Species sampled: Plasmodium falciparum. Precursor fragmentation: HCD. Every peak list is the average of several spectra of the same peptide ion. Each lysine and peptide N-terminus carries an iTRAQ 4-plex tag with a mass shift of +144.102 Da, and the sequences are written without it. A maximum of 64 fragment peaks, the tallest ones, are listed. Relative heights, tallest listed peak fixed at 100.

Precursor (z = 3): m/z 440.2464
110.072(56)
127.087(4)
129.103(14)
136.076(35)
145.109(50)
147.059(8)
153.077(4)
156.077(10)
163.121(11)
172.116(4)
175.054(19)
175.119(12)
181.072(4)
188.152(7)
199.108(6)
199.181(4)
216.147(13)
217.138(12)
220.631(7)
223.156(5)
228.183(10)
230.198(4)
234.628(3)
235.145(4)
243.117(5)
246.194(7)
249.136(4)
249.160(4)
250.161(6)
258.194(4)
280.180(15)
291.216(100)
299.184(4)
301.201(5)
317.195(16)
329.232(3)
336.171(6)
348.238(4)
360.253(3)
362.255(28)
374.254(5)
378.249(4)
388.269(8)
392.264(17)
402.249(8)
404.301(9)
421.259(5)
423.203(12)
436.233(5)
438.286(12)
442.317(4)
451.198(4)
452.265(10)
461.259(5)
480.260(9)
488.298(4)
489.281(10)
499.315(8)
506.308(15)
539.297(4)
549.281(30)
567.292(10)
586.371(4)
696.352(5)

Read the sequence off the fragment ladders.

The precursor m/z of 440.2464 at charge 3+ translates to a neutral mass of 1317.717 Da.

Starting from water plus a proton (19.018), the y series reads from the C-terminus:
y1 291.216: +272.198 = K(+144.10)
y2 392.264: +101.048 = T
y3 506.308: +114.044 = N
The gap from the last y ion to the whole peptide (MH+) is 812.42, which corresponds to a gap of unknown composition

Here is the b series, read from the N-terminus and starting from a proton (1.007):
b1 216.147: +215.140 = A with the terminal +144.10
b2 317.195: +101.048 = T
b3 480.260: +163.065 = Y
b4 567.292: +87.032 = S

From b 567.292, y 506.308 and the neutral mass: 246.13 = possibly F + V

That gives ATYS[246.13 Da]NTK; these steps do not settle the rest.

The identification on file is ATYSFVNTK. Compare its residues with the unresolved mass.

246.13 = FV (calculated 246.137)
Its calculated mass is 1317.717 Da, and the precursor gives 1317.717.

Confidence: secure, 99%
Peak labels: 291.216 is y1, 392.264 is y2, 506.308 is y3, 216.147 is b1, 317.195 is b2, 480.260 is b3, 567.292 is b4, 374.254 is y2-H2O, 488.298 is y3-H2O, 489.281 is y3-NH3, 299.184 is b2-H2O, 549.281 is b4-H2O, 696.352 is b5-H2O, 188.152 is a1, 452.265 is a3, 539.297 is a4, 136.076 is Y immonium, 145.109 is cleaved tag